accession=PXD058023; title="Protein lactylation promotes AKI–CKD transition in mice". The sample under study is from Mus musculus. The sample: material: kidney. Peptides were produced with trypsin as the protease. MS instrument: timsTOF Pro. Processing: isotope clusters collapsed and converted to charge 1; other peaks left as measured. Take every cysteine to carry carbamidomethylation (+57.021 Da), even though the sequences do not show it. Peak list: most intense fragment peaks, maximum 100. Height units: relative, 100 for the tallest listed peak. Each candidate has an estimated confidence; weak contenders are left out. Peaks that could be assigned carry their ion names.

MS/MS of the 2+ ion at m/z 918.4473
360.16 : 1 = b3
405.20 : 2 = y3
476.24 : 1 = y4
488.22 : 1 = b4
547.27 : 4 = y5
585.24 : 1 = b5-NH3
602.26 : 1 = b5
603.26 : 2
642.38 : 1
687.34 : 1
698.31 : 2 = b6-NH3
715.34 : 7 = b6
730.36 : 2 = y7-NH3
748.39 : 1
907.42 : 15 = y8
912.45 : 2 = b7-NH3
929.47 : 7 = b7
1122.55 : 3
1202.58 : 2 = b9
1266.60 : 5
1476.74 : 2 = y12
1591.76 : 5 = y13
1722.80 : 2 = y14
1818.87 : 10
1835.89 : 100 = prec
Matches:
  LMDQNLK[hydroxyisobutyryl]CLSAAEEK, probability 0.90
Mods: hydroxyisobutyrylation on K7
Elemental formula: C76H130N20O28S2
Calculated mass: 1834.8805 Da
Bond coverage: 11 of 14
Precursor neutral mass: 1834.880 Da
Order taken from the database: C8-L9, E13-K15